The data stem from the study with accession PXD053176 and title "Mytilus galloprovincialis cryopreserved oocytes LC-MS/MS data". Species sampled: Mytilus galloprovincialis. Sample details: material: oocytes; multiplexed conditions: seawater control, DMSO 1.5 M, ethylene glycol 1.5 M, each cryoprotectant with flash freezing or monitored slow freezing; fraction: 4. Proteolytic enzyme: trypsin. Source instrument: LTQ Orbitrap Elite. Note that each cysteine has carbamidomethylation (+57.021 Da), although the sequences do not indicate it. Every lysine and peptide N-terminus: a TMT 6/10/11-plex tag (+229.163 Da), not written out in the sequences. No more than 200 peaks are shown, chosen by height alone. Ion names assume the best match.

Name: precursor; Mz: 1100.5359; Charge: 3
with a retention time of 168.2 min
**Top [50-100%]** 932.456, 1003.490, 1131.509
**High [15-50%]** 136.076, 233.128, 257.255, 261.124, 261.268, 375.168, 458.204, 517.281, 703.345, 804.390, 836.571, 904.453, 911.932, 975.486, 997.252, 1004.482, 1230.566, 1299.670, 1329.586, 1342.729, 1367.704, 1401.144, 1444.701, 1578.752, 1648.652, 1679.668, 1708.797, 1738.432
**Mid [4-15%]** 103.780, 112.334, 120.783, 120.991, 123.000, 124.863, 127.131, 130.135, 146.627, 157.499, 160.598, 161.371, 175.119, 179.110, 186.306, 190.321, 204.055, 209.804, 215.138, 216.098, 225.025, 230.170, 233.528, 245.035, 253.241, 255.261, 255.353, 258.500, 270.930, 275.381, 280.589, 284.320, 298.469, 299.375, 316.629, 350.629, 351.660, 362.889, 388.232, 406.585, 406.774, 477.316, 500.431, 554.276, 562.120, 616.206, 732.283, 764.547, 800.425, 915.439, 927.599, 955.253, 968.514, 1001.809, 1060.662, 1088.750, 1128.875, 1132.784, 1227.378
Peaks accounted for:
m/z 175.12: y(1) +R
m/z 1131.51: y(10)
m/z 1230.57: y(11) +V
m/z 1444.70: y(13) +TI
m/z 1708.80: y(15) +TY
m/z 517.28: b(3) +ATD
m/z 703.35: b(5) +AD
m/z 804.39: b(6) +T
m/z 932.46: b(7) +Q
m/z 1003.49: b(8) +A
m/z 554.28: y(4)-18
m/z 915.44: b(7)-17
m/z 904.45: a(7)
m/z 375.17: int. PYN
m/z 136.08: immonium Y
m/z 230.17: whole tag
m/z 127.13: tag reporter
m/z 130.14: tag reporter
Candidate peptides: {"ATDADTQAPYNTLTYTIVGDSTAQSYFR": 0.90}
Modifications: only the fixed ones
Elemental formula: C142[13C]4H220N35[15N]O51
Monoisotopic mass: 3298.5833 Da
Error: +0.8 ppm
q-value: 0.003
From protein: Protocadherin Fat 4 (MGAL_10B063064, A0A8B6DLH2)
Species: Mytilus galloprovincialis
Order taken from the database: A1-D3, A4-D5, P9-L13, T14-Y15, T16-I17, G19-F27